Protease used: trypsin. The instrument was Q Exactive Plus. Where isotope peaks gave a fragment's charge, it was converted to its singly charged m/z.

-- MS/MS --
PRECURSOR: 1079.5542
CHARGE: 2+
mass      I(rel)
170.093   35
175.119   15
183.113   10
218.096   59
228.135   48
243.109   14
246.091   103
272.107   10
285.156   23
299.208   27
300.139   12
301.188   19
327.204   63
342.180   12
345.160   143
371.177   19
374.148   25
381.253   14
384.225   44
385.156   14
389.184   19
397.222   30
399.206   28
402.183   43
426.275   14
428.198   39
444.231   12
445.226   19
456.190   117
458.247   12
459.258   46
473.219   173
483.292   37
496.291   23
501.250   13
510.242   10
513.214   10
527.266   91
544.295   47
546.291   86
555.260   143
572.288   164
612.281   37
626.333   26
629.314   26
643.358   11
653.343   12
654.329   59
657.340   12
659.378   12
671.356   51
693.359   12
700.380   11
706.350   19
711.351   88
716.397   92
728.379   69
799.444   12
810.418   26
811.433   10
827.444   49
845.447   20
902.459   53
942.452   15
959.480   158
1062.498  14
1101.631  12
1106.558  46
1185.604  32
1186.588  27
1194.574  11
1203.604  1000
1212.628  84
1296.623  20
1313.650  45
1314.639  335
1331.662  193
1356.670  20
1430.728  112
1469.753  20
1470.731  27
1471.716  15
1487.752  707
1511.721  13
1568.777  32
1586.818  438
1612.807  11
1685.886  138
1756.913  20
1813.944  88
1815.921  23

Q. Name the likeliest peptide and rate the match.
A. NMVGAVVGVQPFGGEGLSGTGPK
ID confidence: secure, 99%

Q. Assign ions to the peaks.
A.
218.096 a2
228.135 int VQ
246.091 b2
285.156 int GVQ
301.188 y3
327.204 int VGAV
345.160 b3
384.225 y4-18
385.156 b4-17
402.183 b4
445.226 a5
456.190 b5-17
459.258 y5
473.219 b5
544.295 a6
546.291 y6
555.260 b6-17
572.288 b6
643.358 a7
653.343 b7-18
654.329 b7-17
659.378 y7
671.356 b7
700.380 a8
711.351 b8-17
716.397 y8
728.379 b8
810.418 b9-17
827.444 b9
845.447 y9
902.459 y10
942.452 y11-17
959.480 y11
1106.558 y12
1185.604 y13-18
1186.588 y13-17
1203.604 y13
1314.639 y14-17
1331.662 y14
1430.728 y15
1469.753 y16-18
1470.731 y16-17
1487.752 y16
1586.818 y17
1612.807 b17
1685.886 y18
1756.913 y19
1813.944 y20

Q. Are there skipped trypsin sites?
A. None.

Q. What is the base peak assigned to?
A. The peak at m/z 1203.604 comes from y13, that is, the last 13 residues (PFGGEGLSGTGPK), charge 1+.

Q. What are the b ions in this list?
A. b2, b3, b4, b5, b6, b7, b8, b9 and b17.